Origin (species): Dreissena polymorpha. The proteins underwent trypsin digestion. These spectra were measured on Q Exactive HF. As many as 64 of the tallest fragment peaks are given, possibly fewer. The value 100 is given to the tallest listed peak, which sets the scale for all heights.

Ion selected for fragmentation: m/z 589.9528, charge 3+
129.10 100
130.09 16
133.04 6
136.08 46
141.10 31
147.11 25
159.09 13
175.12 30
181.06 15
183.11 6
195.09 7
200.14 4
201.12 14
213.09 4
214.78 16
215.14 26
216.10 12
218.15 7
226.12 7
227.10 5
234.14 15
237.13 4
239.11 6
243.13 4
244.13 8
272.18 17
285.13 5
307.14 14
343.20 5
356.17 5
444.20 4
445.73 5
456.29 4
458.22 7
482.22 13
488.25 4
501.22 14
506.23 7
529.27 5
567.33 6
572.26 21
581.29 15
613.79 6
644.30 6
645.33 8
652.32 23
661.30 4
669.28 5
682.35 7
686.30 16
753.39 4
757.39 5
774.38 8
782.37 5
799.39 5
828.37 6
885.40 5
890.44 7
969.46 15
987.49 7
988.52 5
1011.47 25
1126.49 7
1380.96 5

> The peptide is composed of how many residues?
15 residues.

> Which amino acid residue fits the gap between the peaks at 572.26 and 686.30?
The difference is 114.04, which corresponds to asparagine (N), residue mass 114.04.

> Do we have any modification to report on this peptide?
Yes, carbamidomethylation on C14.

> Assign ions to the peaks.
129.10 y1-H2O
130.09 y1-NH3
133.04 immonium C(cam)
147.11 y1
159.09 immonium W
272.18 a2
307.14 y2
343.20 int(DKV)
444.20 y3
458.22 int(DKVD)
501.22 y4
506.23 y9^2
572.26 y5
669.28 y6-NH3
686.30 y6
757.39 b6
782.37 y7-NH3
799.39 y7
969.46 b8
1011.47 y9
1126.49 y10

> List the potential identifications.
IWDKVDPDLNAGHC(+57.02)K
ID confidence: 99%
Probable second peptide in the scan: LDEREAGNTEAVC(+57.02)FR (3+), giving y1 175.12, y3 482.22, y4 581.29, y5 652.32, b8 885.40